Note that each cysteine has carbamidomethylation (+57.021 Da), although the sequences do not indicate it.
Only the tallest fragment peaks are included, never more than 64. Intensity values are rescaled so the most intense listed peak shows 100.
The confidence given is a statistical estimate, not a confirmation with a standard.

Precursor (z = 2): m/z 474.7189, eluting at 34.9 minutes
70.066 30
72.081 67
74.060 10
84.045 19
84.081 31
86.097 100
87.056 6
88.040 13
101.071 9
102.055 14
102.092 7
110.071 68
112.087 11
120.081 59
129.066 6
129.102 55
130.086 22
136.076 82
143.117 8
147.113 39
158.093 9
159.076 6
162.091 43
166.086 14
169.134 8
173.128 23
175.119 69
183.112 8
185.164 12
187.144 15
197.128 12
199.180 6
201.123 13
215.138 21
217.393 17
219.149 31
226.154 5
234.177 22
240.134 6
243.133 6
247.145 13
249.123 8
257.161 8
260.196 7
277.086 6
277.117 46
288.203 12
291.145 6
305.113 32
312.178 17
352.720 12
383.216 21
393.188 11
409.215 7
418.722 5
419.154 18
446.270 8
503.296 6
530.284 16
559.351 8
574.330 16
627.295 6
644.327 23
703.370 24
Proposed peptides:
  (+26)-YDNFAHR [80%]
  anything else [20%]
Measured neutral mass: 947.423 Da
Assignments: 175.119 y1, 312.178 y2, 383.216 y3, 530.284 y4, 644.327 y5, 305.113 b2, 419.154 b3, 158.093 y1-NH3, 627.295 y5-NH3, 162.091 a1, 277.117 a2, 87.056 Imm-N, 88.040 Imm-D, 110.071 Imm-H, 112.087 Imm-R-NH3, 120.081 Imm-F, 136.076 Imm-Y

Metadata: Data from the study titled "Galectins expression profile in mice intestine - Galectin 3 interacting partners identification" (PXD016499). Sample source (organism): Mus musculus. Proteolysis: trypsin. How were the ions fragmented? By HCD.